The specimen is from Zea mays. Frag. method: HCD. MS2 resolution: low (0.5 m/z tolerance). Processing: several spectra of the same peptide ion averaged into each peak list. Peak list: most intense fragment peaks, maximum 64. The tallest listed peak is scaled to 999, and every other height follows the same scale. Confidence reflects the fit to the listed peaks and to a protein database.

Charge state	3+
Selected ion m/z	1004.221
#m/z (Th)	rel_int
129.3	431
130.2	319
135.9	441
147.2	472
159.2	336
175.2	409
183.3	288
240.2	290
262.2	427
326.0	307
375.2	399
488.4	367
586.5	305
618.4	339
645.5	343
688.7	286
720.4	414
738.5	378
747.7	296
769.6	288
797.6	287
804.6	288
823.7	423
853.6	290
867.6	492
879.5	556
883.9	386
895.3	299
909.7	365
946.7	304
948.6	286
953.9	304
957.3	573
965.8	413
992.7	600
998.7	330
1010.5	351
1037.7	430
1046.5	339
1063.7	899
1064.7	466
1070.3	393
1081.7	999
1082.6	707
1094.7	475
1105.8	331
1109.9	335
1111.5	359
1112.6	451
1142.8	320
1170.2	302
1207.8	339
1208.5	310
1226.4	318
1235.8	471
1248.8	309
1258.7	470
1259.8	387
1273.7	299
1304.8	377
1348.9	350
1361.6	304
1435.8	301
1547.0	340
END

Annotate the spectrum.
| m/z | ion |
|---|---|
| 147.2 | y1+ |
| 262.2 | y2+ |
| 375.2 | y3+ |
| 488.4 | y4+ |
| 738.5 | y6+ |
| 867.6 | y7+ |
| 1094.7 | y9+ |
| 1207.8 | y10+ |
| 1435.8 | y12+ |
| 965.8 | y17++ |
| 1010.5 | b9+ |
| 1081.7 | b10+ |
| 1235.8 | b12+ |
| 618.4 | b12++ |
| 909.7 | b8+ or y24+++ |
| 1063.7 | b10-H2O+ or b20-H2O++ |
| 1082.6 | b10+ iso1 |

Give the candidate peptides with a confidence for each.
{"GVQFLHNLTAPGIVQNNLNIEHILLDK": "99%"}

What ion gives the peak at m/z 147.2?
The peak at m/z 147.2 is assigned to y1+, which represents the last residue (K), charge 1+.